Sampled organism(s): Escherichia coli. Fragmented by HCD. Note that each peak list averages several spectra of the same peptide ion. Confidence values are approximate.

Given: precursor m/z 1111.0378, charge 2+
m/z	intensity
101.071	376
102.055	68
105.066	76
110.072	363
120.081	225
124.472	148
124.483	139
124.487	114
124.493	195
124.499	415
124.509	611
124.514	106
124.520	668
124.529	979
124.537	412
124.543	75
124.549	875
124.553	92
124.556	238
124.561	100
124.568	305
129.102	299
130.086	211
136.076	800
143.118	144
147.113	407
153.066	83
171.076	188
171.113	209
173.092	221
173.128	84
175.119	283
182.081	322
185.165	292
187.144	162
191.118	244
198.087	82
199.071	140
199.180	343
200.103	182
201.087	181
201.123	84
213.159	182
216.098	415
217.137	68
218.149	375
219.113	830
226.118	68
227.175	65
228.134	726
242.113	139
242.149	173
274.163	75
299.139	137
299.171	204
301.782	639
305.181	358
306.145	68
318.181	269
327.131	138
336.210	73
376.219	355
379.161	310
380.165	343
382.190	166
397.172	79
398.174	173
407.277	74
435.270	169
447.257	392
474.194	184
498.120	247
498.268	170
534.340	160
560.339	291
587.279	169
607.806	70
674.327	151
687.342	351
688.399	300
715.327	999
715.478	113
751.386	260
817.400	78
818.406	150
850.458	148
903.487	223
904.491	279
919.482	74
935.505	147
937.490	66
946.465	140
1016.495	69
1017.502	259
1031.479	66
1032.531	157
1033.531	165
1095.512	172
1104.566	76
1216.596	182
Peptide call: LIAHVGC[+57.0215]VST[+79.9663]AESQQLAASAK
Probability correct: 0.75
Lower-ranked matches: LIAHVGC[+57.0215]VS[+79.9663]TAESQQLAASAK 0.20
These differ only in where the modification sits.
From protein: N-acetylneuraminate lyase (nanA, P0A6L4)
Protein's organism: Escherichia coli
Assigned peaks for the first candidate: immonium Q = 101.071, immonium E = 102.055, immonium H = 110.072, y1-18 = 129.102, y1-17 = 130.086, y1 = 147.113, a2 = 199.180, y2-17 = 201.123, y2 = 218.149, b2 = 227.175, y3 = 305.181, y4 = 376.219, a4 = 407.277, b4 = 435.270, y5 = 447.257, b5 = 534.340, y6 = 560.339, y7 = 688.399, b7 = 751.386, b8 = 850.458, y9 = 903.487, b9-18 = 919.482, b9 = 937.490, y10 = 1032.531, y10 isotope = 1033.531